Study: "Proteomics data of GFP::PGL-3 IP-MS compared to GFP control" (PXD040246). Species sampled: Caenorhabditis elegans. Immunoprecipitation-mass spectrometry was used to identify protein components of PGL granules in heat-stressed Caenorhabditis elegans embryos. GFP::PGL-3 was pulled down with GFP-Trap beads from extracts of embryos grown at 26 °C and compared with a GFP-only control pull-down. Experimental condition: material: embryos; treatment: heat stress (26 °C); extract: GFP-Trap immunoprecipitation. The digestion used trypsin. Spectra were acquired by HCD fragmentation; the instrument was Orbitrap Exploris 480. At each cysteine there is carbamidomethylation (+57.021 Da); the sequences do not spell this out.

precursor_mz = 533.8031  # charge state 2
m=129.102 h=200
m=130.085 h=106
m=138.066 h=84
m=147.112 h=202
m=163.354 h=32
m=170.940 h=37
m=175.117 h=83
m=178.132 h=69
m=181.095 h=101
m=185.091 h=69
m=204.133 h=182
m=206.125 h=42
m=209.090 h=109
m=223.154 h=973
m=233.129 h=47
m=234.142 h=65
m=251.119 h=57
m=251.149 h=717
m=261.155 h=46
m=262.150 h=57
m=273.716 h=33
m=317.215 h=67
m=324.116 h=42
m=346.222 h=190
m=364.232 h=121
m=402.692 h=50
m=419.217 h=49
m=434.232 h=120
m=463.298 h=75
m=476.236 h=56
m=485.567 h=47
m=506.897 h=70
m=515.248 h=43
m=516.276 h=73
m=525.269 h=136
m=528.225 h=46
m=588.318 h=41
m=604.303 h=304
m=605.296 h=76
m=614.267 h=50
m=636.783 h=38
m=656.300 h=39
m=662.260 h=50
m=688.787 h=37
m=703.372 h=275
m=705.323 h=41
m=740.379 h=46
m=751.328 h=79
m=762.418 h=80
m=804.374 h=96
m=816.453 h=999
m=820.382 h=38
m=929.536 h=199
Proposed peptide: HILVAGGGGASK (secure, 99%)
Monoisotopic mass: 1065.5931 Da
Precursor mass error: -1.4 ppm
Backbone bonds with an ion: 9 of 11
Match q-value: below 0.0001
Order not shown by the fragments: A5-G6
Ions assigned: y1-H2O+ at 129.102, y1-NH3+ at 130.085, y1+ at 147.112, a2+ at 223.154, y2+ at 234.142, b2+ at 251.149, b3-H2O+ at 346.222, b3+ at 364.232, y5+ at 419.217, b4+ at 463.298, y6+ at 476.236, y7-H2O+ at 515.248, y8+ at 604.303, y9+ at 703.372, b9+ at 762.418, y10+ at 816.453, y11+ at 929.536